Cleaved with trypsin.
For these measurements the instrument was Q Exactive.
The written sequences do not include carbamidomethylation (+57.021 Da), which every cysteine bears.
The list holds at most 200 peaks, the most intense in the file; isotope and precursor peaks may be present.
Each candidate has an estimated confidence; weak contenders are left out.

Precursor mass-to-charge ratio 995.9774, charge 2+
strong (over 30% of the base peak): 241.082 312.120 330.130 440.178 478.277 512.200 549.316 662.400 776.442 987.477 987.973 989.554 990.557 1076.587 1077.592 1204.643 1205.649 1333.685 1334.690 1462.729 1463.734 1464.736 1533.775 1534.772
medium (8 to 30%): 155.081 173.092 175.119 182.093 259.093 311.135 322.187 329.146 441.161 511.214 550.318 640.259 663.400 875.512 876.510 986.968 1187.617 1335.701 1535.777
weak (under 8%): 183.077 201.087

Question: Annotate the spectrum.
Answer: y9+ at 1076.587, y6+ at 776.442, y12+ at 1462.729, y11+ at 1333.685, y9+ isotope at 1077.592, y10+ at 1204.643, y4+ at 549.316, y12+ isotope at 1463.734, internal-AEE at 330.130, y13+ isotope at 1534.772, y8+ isotope at 990.557, y11+ isotope at 1334.690, b4-H2O+ at 440.178, b3-NH3+ at 312.120, y8+ at 989.554, y12+ 2nd isotope at 1464.736, y10+ isotope at 1205.649, b5-NH3+ at 512.200, internal-EE-H2O at 241.082, y5+ at 662.400, y3+ at 478.277, y13+ at 1533.775, internal-EE at 259.093, y2+ at 322.187, y7+ at 875.512, b3+ at 329.146, prec-H2O++ at 986.968, y4+ isotope at 550.318, b5-H2O+ at 511.214, y10-NH3+ at 1187.617, y13+ 2nd isotope at 1535.777, y7+ isotope at 876.510, y11+ 2nd isotope at 1335.701, b2-H2O+ at 182.093, y5+ isotope at 663.400, b3-H2O+ at 311.135, internal-AE-CO at 173.092, b6-H2O+ at 640.259, b4-NH3+ at 441.161, y1+ at 175.119, b2-NH3+ at 183.077, internal-AE at 201.087

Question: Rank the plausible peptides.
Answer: QAEEAEEQSNVNLAK(fo)FR
Assignment confidence: good

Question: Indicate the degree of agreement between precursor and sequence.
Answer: Calculation gives m/z 995.9769, hence an error of +0.5 ppm.

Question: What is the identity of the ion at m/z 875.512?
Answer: Peak at m/z 875.512, assigned y7+: the last 7 residues (VNLAKFR), charge 1+.